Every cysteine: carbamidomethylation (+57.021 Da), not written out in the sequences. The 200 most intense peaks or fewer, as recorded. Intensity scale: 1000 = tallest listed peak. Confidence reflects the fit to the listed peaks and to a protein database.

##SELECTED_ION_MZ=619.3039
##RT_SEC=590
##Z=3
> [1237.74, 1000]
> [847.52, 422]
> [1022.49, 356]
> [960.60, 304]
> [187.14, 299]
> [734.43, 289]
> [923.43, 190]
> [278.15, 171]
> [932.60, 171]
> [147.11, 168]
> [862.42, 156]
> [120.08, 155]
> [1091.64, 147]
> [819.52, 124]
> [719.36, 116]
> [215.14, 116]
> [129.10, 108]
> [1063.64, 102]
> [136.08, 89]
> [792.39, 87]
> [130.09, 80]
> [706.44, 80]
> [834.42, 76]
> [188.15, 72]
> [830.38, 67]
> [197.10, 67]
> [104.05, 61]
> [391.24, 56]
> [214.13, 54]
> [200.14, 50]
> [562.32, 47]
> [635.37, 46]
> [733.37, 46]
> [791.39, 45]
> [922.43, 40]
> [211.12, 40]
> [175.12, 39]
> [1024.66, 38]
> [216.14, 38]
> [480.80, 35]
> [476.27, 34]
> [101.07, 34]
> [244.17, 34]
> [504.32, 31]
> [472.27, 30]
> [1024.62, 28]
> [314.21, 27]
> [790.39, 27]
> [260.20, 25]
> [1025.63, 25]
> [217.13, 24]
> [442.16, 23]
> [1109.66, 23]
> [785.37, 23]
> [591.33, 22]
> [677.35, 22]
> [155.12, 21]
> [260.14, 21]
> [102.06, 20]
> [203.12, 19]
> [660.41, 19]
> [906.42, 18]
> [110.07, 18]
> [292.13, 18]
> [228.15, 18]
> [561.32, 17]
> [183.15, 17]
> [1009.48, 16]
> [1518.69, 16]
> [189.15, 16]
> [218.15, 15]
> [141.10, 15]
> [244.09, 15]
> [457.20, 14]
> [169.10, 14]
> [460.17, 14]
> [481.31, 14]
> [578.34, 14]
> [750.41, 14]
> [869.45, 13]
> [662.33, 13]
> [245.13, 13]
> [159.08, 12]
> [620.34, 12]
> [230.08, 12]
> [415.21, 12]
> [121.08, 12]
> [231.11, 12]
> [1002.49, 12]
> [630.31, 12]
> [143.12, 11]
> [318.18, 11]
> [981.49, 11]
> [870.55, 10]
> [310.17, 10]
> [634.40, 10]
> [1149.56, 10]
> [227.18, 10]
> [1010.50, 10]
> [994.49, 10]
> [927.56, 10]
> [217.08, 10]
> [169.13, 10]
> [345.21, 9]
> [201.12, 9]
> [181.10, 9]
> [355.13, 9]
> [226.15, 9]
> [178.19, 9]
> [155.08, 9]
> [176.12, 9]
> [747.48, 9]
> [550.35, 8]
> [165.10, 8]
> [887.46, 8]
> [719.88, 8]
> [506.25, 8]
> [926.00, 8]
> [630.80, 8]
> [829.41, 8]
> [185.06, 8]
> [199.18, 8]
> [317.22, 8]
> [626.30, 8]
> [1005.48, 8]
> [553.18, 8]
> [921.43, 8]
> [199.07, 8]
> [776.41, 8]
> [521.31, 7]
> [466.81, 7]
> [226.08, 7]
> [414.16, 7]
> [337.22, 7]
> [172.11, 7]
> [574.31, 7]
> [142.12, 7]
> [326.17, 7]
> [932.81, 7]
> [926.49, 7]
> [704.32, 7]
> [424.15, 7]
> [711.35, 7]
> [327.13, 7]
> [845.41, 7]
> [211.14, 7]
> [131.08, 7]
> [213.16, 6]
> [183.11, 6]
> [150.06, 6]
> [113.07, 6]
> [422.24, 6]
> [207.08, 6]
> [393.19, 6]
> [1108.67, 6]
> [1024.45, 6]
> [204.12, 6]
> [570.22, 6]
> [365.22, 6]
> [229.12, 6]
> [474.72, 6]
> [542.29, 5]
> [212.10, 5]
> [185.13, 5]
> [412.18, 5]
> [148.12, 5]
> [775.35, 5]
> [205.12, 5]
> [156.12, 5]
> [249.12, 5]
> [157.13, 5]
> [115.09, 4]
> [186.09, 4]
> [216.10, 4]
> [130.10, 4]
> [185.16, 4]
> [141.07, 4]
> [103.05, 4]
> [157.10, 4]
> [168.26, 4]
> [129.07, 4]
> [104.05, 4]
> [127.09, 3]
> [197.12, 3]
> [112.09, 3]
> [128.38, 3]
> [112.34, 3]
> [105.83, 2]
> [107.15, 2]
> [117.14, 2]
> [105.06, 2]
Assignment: ARPFFNEFQGADSEIK
Reliability: secure, 99%
Other possibilities: none
Mass error: -0.1 ppm | Bond coverage: 11 of 15 | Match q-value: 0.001 | Measured neutral mass: 1854.890 Da
Labelled peaks: 101.07 = imm. Q; 102.06 = imm. E; 112.09 = imm. R-NH3; 120.08 = imm. F; 121.08 = imm. F iso1; 129.10 = y1-H2O+; 130.09 = y1-NH3+; 130.10 = y1-H2O+ iso1; 147.11 = y1+; 148.12 = y1+ iso1; 211.12 = b2-NH3+; 228.15 = b2+; 260.20 = y2+; 310.17 = b5++; 415.21 = y8-H2O++; 472.27 = b4+; 476.27 = y4+; 662.33 = y6+; 719.36 = y7+; 733.37 = b6+; 829.41 = y8-H2O+; 830.38 = y8-NH3+; 834.42 = a7+; 862.42 = b7+; 981.49 = a8+; 994.49 = y9+; 1009.48 = b8+
Likely interfering peptide: GRPGPIGVLLMK, 2+, precursor 619.38. Ions: 214.13 = b2+; 278.15 = y2+; 391.24 = y3+; 504.32 = y4+; 578.34 = b6+; 734.43 = b8+; 847.52 = b9+; 927.56 = y9+; 960.60 = b10+; 1024.62 = y10+; 1091.64 = b11+

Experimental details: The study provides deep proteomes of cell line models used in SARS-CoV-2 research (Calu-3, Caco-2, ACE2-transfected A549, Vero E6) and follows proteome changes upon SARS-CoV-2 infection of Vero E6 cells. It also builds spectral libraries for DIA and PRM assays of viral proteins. Experimental condition: material: cells. Protease: trypsin. The peptides were measured on Orbitrap Fusion Lumos.